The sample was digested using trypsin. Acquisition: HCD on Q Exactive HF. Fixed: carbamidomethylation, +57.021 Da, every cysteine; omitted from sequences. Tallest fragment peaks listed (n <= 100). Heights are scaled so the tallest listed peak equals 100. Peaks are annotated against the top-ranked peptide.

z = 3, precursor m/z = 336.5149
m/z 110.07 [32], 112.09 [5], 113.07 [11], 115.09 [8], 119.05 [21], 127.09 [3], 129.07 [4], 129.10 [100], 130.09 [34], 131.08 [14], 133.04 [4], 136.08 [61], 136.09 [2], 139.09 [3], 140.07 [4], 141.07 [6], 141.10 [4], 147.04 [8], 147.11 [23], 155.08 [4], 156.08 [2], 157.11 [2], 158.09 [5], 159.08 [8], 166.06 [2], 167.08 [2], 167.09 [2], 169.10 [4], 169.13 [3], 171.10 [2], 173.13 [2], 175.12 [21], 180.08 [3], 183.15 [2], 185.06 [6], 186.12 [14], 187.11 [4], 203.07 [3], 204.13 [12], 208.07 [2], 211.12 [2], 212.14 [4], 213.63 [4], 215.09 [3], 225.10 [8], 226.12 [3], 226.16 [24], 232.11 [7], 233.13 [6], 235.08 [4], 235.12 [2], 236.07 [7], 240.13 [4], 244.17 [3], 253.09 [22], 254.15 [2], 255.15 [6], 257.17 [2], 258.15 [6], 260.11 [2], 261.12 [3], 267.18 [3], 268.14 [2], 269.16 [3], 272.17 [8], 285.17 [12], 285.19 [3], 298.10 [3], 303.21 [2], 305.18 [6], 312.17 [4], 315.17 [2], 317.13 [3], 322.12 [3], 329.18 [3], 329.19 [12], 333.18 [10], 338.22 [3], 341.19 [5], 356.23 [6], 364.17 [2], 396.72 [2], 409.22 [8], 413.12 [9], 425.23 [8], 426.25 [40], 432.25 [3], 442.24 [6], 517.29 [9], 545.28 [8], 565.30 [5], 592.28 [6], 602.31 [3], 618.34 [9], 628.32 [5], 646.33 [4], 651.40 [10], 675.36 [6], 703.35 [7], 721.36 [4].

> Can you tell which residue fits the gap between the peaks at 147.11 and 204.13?
The step is 57.02; glycine (G) has residue mass 57.02 and matches it.

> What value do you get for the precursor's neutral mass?
That works out to 1006.523 Da: (m/z − 1.00728) × 3.

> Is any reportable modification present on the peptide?
Nope.

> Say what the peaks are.
y1 (147.11) | y2 (204.13) | y3 (305.18) | y5 (565.30) | y7++ (396.72) | y8++ (425.23) | b2 (159.08) | b7 (703.35) | y1-H2O (129.10) | y1-NH3 (130.09) | y2-H2O (186.12) | y2-NH3 (187.11) | b2-H2O (141.07) | a2 (131.08) | a7 (675.36) | internal GAR (285.17) | imm(R-NH3) (112.09) | imm(Y) (136.08)

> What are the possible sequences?
GTGARPYTGK (near certain)

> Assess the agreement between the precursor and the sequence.
Since the calculated m/z is 336.5138, the error works out to +3.2 ppm.